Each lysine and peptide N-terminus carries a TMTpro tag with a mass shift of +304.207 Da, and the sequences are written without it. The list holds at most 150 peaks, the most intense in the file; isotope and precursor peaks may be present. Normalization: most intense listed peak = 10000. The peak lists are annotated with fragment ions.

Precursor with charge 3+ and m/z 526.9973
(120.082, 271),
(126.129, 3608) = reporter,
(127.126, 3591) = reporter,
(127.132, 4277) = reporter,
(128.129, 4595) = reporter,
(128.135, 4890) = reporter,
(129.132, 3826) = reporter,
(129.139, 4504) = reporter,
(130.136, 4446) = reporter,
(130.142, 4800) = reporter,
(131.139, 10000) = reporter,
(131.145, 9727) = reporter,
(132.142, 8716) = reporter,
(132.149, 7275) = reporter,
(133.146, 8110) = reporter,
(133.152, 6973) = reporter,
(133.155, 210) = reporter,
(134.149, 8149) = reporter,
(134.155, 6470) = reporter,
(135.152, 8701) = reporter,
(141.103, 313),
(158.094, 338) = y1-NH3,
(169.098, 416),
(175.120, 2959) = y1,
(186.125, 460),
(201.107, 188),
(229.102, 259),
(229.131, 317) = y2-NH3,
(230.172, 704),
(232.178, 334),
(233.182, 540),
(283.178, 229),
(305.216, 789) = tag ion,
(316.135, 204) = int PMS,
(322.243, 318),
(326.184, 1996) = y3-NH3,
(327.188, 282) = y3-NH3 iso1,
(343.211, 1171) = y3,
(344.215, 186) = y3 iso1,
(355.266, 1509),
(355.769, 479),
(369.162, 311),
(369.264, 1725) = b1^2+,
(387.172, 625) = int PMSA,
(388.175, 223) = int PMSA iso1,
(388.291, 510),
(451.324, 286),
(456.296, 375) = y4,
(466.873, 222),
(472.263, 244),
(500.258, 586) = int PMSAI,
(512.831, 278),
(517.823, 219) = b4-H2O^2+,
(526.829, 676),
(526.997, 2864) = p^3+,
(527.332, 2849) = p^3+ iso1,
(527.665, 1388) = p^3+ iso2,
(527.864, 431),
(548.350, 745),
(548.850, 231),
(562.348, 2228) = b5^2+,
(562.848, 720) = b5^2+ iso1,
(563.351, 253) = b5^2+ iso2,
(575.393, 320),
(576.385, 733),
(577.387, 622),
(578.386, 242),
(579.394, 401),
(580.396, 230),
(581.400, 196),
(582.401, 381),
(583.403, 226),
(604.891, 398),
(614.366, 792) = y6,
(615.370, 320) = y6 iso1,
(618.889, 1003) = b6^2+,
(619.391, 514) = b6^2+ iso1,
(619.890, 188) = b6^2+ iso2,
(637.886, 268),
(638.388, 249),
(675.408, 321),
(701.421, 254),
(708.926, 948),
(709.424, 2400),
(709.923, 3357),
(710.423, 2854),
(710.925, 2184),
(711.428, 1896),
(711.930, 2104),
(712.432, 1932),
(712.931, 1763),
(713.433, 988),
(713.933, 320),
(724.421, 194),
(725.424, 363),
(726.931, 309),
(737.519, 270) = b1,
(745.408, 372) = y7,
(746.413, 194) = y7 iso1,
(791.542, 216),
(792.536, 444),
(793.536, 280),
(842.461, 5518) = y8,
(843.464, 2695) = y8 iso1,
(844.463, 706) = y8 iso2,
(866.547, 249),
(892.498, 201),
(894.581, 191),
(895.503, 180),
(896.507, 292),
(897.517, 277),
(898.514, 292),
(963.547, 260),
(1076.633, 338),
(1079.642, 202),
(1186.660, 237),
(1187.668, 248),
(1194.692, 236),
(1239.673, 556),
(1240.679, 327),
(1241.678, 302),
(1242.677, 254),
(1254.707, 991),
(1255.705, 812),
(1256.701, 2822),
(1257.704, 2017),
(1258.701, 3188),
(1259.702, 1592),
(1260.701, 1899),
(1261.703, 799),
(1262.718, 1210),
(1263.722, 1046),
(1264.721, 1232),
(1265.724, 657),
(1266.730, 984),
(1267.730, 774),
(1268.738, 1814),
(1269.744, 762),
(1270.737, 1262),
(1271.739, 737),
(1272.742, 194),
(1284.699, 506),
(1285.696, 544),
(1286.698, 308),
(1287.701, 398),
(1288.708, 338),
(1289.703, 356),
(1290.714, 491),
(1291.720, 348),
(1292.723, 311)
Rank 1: KPMSAIPAR
Assignment confidence: 0.99
Elemental formula: C58[13C]14H125N15[15N]4O17S | Precursor error: +8.1 ppm | Matched intensity: 68% | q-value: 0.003 | Protein match: Ras-specific guanine nucleotide-releasing factor 1 (Rasgrf1, P27671) | Position in protein: 688-696 | Protein's organism: Mus musculus

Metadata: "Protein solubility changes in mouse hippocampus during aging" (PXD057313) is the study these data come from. Organism: Mus musculus. Hippocampal tissue fractions run on short gels, in-gel trypsin digestion, TMT18-plex labelling, pooled, basic pH RP fractionation, nano C18 90 min gradient LC-MS/MS on Orbitrap Exploris 480, data-dependent HCD. Sample conditions: run type: fraction series; material: hippocampus; fraction: 15. Digestion protease: trypsin. Fragmentation by HCD; spectra measured on Orbitrap Exploris 480.